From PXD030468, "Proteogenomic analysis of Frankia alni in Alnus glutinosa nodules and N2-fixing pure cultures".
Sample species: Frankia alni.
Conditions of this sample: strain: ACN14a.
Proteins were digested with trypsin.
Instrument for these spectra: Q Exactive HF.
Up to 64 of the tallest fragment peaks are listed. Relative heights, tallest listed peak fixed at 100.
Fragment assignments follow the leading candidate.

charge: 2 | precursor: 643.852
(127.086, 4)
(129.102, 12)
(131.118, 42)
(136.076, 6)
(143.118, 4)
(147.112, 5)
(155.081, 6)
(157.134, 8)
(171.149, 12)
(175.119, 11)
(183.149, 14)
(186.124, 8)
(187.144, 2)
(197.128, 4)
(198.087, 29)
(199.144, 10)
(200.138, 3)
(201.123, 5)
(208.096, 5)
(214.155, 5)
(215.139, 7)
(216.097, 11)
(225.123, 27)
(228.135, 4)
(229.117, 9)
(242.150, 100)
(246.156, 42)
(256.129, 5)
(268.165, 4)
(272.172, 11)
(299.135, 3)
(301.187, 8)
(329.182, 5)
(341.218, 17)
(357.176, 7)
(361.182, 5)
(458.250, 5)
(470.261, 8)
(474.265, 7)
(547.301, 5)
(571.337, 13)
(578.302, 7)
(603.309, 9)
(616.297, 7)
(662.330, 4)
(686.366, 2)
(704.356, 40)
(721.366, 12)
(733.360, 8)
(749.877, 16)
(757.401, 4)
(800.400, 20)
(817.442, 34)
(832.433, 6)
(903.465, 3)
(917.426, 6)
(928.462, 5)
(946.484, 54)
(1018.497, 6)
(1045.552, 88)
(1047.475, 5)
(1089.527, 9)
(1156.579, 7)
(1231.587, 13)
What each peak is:
175.119  y1
246.156  y2
361.182  y3
474.265  y4
603.309  y5
704.356  y6
817.442  y7
946.484  y8
1045.552  y9
242.150  b2
341.218  b3
470.261  b4
1156.579  y10-NH3
578.302  y10-H2O++
225.123  b2-NH3
214.155  a2
187.144  internal IT-CO
197.128  internal IT-H2O
200.138  internal QV-CO
201.123  internal VE-CO
215.139  internal IT
228.135  internal QV
229.117  internal VE
357.176  internal QVE
Candidate peptides:
  LQVEITEIDAR, probability 99%
Elemental formula: C55H95N15O20 | Calculated monoisotopic mass: 1285.6878 Da | Bonds covered: 9 of 10 | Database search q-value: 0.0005 | Species: Frankia alni
Looks chimeric with: VVADAVADGLMAR/2 at m/z 644.34, with b2 199.144, y5 547.301, y6 662.330, y8 832.433, y9 903.465, y10 1018.497